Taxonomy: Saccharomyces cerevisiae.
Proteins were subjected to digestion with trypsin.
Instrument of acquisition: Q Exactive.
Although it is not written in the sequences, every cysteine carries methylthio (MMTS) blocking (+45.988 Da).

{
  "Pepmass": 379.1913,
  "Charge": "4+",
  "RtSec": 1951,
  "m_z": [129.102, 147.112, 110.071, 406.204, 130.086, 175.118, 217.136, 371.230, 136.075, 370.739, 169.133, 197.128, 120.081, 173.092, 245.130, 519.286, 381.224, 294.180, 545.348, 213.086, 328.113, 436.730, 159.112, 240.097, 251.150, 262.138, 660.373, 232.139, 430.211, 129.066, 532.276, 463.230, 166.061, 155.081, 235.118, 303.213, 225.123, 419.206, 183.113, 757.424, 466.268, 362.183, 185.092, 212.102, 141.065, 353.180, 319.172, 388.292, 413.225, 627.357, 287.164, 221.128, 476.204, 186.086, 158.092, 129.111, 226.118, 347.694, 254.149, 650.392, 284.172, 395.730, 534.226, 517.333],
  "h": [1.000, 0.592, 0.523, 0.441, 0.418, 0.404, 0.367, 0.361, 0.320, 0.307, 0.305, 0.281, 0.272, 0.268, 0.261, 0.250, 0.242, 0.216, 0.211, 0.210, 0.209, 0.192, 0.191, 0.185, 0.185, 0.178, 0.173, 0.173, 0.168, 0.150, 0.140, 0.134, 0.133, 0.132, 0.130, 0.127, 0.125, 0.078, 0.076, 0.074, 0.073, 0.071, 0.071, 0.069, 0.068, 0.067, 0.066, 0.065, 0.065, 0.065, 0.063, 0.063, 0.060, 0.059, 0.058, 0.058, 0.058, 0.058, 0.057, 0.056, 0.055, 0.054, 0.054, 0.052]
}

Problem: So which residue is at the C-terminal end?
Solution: Arginine [R].

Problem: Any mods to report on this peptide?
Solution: Nope.

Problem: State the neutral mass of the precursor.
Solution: Applying (m/z − 1.00728) × 4 yields 1512.736 Da.

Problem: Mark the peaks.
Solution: 175.12 [y1]; 303.21 [y2]; 545.35 [y4]; 660.37 [y5]; 757.42 [y6]; 436.73 [y7(2+)]; 362.18 [y9(3+)]; 245.13 [b2]; 430.21 [b4]; 158.09 [y1-NH3]; 217.14 [a2]

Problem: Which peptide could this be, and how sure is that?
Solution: LMANPDDPDNKKR
ID confidence: high, 99%
Other possibilities: nothing close

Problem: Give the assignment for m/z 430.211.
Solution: m/z 430.211, ion b4, the first 4 residues (LMAN), charge 1+.